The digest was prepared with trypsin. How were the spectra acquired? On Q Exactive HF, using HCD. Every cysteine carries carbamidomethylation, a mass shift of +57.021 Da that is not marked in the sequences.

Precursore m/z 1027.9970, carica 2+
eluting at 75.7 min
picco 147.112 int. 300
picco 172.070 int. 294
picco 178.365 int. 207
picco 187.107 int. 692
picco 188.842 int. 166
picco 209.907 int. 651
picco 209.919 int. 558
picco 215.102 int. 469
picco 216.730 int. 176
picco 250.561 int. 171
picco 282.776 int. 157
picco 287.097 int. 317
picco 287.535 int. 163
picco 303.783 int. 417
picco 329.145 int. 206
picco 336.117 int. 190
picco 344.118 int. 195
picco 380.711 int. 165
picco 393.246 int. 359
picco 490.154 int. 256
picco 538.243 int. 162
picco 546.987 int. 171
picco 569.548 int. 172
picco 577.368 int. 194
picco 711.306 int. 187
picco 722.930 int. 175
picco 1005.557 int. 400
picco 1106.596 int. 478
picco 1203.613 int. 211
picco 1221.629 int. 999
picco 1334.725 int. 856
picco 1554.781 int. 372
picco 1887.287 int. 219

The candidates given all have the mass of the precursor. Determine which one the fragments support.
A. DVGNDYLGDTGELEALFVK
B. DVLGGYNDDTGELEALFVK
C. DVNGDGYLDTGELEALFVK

Candidate C. How many b and y ions does each candidate match? 8 for A, 7 for B and 10 for C.

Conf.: confident, 99%
Matched peaks: 1221.629 y(11), 1334.725 y(12), 187.107 a(2), 1106.596 y(10), 215.102 b(2), 1005.557 y(9), 1554.781 y(14), 393.246 y(3), 287.097 int NGD, 147.112 y(1), 172.070 int NG, 1203.613 y(11)-H2O, 329.145 b(3), 344.118 int NGDG, 577.368 y(5), 336.117 int DGY